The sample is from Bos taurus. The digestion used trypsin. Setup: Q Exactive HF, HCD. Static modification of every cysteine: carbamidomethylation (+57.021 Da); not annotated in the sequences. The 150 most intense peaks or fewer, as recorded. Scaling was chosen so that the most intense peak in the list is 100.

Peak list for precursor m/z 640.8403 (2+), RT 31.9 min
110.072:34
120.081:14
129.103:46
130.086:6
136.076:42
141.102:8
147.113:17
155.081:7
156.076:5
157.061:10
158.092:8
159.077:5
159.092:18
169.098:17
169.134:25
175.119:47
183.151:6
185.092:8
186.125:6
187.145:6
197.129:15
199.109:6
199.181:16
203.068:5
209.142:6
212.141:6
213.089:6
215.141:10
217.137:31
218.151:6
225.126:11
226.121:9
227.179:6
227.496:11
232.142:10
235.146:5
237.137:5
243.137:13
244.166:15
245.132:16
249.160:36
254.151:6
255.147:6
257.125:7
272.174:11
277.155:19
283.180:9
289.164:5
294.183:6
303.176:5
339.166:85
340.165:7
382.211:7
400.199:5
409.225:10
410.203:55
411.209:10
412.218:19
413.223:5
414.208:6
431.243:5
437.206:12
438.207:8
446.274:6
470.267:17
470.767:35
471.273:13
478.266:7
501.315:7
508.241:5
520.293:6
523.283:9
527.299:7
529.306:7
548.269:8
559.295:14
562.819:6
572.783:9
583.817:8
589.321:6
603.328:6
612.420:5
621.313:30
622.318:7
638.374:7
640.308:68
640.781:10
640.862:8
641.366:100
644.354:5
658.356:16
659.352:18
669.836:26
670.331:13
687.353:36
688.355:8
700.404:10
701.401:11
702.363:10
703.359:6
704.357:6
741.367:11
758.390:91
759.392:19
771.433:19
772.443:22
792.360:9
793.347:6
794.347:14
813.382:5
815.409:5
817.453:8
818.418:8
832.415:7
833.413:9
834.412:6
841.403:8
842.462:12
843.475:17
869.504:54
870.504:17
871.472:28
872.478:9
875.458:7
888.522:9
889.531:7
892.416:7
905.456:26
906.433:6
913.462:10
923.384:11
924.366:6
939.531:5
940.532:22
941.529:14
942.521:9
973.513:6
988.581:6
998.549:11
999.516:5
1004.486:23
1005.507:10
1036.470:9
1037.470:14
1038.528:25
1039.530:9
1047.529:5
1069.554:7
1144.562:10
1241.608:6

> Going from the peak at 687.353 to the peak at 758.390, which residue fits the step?
The difference is 71.037, which corresponds to alanine (A), residue mass 71.037.

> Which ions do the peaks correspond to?
y1+: 175.119
y2+: 303.176
y4+: 559.295
y5+: 687.353
y6+: 758.390
y7+: 871.472
b2+: 225.126
b3+: 339.166
b4+: 410.203
b5+: 523.283
y1-NH3+: 158.092
y3-H2O+: 413.223
y3-NH3+: 414.208
y6-NH3+: 741.367
b8-NH3+: 833.413
a2+: 197.129
a4+: 382.211
b4+ iso1: 411.209
y5+ iso1: 688.355
y6+ iso1: 759.392
b8-NH3+ iso1: 834.412
y7+ iso1: 872.478

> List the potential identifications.
[Gln->pyro-Glu]-QLNALAQQQQR - high, 99%